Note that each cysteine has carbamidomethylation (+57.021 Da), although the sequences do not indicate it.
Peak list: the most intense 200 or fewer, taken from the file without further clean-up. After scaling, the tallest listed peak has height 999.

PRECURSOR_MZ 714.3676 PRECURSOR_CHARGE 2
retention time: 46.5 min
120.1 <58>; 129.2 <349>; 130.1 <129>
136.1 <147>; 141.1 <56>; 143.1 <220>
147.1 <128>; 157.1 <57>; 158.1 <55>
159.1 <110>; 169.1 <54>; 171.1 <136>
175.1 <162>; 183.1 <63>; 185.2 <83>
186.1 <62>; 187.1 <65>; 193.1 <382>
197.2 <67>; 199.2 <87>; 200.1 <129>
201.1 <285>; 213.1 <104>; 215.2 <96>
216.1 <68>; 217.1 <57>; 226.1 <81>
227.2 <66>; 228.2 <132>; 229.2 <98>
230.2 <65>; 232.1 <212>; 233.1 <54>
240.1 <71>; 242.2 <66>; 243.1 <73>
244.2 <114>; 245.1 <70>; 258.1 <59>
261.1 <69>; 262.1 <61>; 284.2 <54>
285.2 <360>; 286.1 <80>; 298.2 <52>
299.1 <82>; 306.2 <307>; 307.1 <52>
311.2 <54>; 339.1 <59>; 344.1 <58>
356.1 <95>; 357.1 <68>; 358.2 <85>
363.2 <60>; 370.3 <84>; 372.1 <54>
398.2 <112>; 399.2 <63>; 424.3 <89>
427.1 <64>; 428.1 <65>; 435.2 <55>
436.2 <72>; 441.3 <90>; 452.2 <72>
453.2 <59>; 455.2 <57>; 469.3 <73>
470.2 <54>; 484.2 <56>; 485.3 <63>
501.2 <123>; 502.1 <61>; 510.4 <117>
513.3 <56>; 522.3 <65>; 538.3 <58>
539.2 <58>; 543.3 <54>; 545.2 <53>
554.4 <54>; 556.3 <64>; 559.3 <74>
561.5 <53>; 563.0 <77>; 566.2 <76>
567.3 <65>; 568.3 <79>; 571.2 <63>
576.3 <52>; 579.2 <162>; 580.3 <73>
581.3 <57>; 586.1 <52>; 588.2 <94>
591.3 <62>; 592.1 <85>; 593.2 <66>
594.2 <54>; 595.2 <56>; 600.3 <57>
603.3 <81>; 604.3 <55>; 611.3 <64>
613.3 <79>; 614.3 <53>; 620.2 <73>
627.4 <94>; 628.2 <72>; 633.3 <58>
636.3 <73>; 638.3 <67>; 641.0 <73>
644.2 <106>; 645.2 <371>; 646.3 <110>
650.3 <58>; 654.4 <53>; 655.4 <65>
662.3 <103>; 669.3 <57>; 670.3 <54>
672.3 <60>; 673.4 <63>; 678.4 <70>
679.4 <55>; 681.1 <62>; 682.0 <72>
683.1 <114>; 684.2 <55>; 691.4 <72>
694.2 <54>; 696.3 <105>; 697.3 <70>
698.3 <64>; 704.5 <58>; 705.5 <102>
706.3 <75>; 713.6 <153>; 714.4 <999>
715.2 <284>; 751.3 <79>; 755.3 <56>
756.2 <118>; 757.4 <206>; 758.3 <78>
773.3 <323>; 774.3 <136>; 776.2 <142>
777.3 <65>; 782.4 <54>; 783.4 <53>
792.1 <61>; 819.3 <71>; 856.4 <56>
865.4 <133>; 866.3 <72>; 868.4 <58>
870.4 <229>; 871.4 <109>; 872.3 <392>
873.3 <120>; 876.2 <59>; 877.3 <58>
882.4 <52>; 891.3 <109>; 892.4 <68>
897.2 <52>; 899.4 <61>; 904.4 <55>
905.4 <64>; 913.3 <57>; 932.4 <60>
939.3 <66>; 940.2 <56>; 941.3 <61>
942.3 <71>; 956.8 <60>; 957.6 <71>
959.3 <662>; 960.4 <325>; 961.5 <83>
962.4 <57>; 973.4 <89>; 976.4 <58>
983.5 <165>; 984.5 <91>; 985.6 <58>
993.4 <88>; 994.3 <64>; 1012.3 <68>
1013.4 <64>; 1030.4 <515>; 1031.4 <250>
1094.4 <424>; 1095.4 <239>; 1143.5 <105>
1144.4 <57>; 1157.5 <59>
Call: GINLASVQGSGPDGR
Assignment confidence: 99%
Modified residues: none
Chemical formula: C58H98N20O22
Cleavages seen: 11 of 14
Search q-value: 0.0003
Source protein: Acetyltransferase component of pyruvate dehydrogenase complex (A0A913WX16)
Location: 222-236
Observed mass: 1426.721 Da
Residues the ladder does not order: G1-I2, G11-D13
Ion assignments: a(2) 143.1, y(1)-H2O 157.1, b(2) 171.1, y(1) 175.1, y(2) 232.1, b(3) 285.2, b(4) 398.2, a(5) 441.3, b(5)-NH3 452.2, b(5) 469.3, y(5) 501.2, b(6)-NH3 539.2, b(6) 556.3, y(6) 588.2, y(7) 645.2, y(7) M+1 646.3, b(7) 655.4, prec-H2O²⁺ 705.5, y(8) 773.3, y(8) M+1 774.3, y(9) 872.3, y(9) M+1 873.3, y(10) 959.3, y(10) M+1 960.4, y(11) 1030.4, y(11) M+1 1031.4, y(12) 1143.5, y(12) M+1 1144.4

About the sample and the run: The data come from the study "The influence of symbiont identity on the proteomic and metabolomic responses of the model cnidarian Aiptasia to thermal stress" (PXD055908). Species of origin: Exaiptasia diaphana. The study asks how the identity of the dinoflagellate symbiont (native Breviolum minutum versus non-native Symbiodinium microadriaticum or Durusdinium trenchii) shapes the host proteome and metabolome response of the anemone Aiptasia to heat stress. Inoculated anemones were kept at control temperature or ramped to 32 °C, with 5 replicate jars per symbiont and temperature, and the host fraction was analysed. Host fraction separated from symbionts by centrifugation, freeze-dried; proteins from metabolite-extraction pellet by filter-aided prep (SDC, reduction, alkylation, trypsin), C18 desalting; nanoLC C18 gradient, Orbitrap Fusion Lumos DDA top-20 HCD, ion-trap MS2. Conditions of this sample: material: host tissue fraction (symbionts removed). Digested with trypsin. Fragmentation by HCD; spectra measured on Orbitrap Fusion Lumos. Low-resolution MS/MS; allow 0.5 m/z on fragment masses.